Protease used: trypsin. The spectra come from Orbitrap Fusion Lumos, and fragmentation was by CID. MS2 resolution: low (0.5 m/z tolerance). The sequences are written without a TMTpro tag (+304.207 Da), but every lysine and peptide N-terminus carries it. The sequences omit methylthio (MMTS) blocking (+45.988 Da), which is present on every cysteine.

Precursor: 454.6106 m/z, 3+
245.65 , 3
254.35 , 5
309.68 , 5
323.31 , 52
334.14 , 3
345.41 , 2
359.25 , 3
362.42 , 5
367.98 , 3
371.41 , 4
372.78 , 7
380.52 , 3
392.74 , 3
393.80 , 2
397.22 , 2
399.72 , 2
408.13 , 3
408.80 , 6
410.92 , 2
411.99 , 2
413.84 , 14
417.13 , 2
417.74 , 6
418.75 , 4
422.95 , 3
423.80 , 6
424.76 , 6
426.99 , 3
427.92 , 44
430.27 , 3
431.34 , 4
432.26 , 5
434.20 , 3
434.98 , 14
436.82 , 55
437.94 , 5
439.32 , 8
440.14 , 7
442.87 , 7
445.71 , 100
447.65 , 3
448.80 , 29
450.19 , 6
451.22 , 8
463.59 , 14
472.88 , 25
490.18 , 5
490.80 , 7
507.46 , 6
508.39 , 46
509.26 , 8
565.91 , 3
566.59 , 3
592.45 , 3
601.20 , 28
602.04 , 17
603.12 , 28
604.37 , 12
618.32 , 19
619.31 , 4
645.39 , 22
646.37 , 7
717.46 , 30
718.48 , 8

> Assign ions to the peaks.
451.22: y(1); 508.39: y(2); 645.39: y(3); 323.31: y(3)++; 436.82: y(5)++; 618.32: b(3); 717.46: b(4); 427.92: b(5)++; 448.80: parent-H2O+++; 509.26: y(2) isotope; 619.31: b(3) isotope; 646.37: y(3) isotope; 718.48: b(4) isotope

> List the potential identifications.
GQQVHGK (0.99)